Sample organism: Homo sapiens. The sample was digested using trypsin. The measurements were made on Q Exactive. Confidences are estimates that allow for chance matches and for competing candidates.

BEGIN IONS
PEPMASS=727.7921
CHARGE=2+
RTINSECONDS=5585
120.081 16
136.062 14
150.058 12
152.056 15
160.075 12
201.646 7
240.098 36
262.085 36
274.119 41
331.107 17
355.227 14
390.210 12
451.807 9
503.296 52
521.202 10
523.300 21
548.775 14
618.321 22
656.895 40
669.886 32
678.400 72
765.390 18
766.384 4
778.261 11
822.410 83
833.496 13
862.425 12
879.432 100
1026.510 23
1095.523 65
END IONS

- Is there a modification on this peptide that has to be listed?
  Yes, the following: carbamidomethylation on C2 and phosphorylation on S3.

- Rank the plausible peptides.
  TC(cam)S(ph)FGGFDLTNR, confident

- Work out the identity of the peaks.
  879.432: y8+
822.410: y7+
1095.523: y10-H3PO4+
503.296: y4+
262.085: b2+
1026.510: y9+
618.321: y5+
765.390: y6+
331.107: b3-H3PO4+
120.081: immonium F
390.210: y3+

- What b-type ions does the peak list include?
  b2.

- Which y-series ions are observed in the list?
  y3, y4, y5, y6, y7, y8 and y9.